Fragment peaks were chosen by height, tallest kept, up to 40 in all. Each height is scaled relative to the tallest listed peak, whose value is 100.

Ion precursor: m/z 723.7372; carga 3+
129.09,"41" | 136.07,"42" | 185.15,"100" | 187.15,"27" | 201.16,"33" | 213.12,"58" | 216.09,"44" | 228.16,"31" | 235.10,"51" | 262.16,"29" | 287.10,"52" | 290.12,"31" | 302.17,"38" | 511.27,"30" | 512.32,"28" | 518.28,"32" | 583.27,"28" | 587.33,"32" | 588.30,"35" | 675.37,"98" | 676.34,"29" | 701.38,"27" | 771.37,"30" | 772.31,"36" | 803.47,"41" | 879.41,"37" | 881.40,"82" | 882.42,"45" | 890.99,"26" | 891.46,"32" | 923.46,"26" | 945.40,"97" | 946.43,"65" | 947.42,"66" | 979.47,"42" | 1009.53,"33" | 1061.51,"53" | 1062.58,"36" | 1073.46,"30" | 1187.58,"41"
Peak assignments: [(945.40, "y9"), (1073.46, "y10"), (772.31, "y15++"), (879.41, "y17++"), (979.47, "y19++"), (213.12, "b2"), (890.99, "b18-H2O++"), (185.15, "a2"), (946.43, "y9 M+1")]
Candidates, best first:
1) VIISLTDLGALKPTGDM(ox)GPVR | 90%
Molecular formula: C95H165N25O30S; Bonds covered: 5 of 20; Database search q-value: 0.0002; Species: Trichodesmium erythraeum; Residues the ladder does not order: V1-I2, I3-S4, L5-T6, D7-L11, P13-R21

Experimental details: The sample is from Trichodesmium erythraeum IMS101. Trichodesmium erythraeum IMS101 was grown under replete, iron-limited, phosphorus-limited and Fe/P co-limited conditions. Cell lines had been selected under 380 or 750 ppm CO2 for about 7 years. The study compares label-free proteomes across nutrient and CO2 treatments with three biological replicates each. Conditions of this sample: strain: IMS101. Enzyme used for proteolysis: trypsin. Data acquired on Orbitrap Fusion. MS2 resolution: low (0.5 m/z tolerance).